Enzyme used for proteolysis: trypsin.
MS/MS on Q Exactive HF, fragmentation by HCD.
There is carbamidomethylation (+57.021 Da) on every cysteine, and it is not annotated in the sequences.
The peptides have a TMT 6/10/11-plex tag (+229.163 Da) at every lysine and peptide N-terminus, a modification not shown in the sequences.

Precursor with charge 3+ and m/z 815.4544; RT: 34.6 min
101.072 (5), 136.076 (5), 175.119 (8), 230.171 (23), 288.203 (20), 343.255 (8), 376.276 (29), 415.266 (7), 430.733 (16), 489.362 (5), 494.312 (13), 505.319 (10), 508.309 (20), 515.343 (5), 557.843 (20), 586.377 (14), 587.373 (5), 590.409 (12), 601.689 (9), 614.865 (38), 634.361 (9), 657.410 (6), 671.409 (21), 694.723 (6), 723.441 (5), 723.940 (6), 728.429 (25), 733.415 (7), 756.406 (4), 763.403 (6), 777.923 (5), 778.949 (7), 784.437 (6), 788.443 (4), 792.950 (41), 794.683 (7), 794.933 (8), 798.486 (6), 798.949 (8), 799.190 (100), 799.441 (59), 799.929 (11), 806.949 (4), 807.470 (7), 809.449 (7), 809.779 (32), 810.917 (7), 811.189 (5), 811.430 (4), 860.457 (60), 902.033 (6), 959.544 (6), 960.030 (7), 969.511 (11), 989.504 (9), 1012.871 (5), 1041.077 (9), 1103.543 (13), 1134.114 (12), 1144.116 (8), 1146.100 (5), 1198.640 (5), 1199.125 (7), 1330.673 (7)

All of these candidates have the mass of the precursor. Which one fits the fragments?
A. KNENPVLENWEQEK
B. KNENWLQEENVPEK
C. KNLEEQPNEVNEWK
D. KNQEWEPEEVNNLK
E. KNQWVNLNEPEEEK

Answer E: KNQWVNLNEPEEEK. b and y ions matched in the spectrum: 2 for A, 2 for B, 1 for C, 3 for D and 16 for E.

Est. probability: 99%
Peak assignments:
376.276 → y1
505.319 → y2
634.361 → y3
763.403 → y4
860.457 → y5
430.733 → y5^2+
989.504 → y6
1103.543 → y7
1330.673 → y9
415.266 → b3^2+
508.309 → b4^2+
557.843 → b5^2+
614.865 → b6^2+
671.409 → b7^2+
728.429 → b8^2+
792.950 → b9^2+
784.437 → b9-NH3^2+
809.449 → precursor-H2O^3+
809.779 → precursor-NH3^3+
101.072 → immonium Q
230.171 → whole tag